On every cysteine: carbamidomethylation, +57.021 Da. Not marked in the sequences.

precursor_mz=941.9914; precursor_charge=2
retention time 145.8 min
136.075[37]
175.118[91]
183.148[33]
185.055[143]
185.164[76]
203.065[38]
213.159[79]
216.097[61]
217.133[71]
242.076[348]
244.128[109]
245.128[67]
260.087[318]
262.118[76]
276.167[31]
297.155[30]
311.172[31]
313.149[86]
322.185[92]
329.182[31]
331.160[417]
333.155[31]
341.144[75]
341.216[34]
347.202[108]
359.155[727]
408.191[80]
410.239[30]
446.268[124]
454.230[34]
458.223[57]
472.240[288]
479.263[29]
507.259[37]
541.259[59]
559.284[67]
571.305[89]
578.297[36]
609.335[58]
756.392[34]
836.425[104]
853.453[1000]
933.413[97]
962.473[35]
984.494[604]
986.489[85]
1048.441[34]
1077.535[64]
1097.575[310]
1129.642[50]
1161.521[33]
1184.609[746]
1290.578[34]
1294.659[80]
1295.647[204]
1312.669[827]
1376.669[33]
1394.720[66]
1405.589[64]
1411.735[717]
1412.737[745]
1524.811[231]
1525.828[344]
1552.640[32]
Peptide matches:
  DSGVIVQSLMPFYVATR: almost certain
Calculated monoisotopic mass: 1881.9659 Da
Backbone bonds with an ion: 14 of 16
Peak assignments: Imm-Y = 136.075 | y(1) = 175.118 | b(2)-H2O = 185.055 | internal-VI-CO = 185.164 | b(2) = 203.065 | internal-VI = 213.159 | internal-QS = 216.097 | internal-PF-CO = 217.133 | b(3)-H2O = 242.076 | internal-SGV = 244.128 | internal-PF = 245.128 | b(3) = 260.087 | y(2) = 276.167 | internal-QSL-H2O = 311.172 | internal-QSL = 329.182 | a(4) = 331.160 | b(4)-H2O = 341.144 | internal-IVQ = 341.216 | y(3) = 347.202 | b(4) = 359.155 | internal-PFY = 408.191 | y(4) = 446.268 | b(5)-H2O = 454.230 | b(5) = 472.240 | internal-PFYV = 507.259 | b(6) = 571.305 | internal-PFYVA = 578.297 | y(5) = 609.335 | y(7)-NH3 = 836.425 | y(7) = 853.453 | y(8) = 984.494 | y(9) = 1097.575 | y(10) = 1184.609 | y(11)-H2O = 1294.659 | y(11)-NH3 = 1295.647 | y(11) = 1312.669 | y(12)-NH3 = 1394.720 | y(12) = 1411.735 | y(12) M+1 = 1412.737 | y(13) = 1524.811 | y(13) M+1 = 1525.828

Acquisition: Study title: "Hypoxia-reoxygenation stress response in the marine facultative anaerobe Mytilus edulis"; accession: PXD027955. Sample: Mytilus edulis. The sample: material: digestive gland mitochondria; extract: phosphoprotein enrichment; treatment: hypoxia-reoxygenation (10 min anoxia, 15 min reoxygenation). For digestion, trypsin was used. MS/MS acquired on Q Exactive.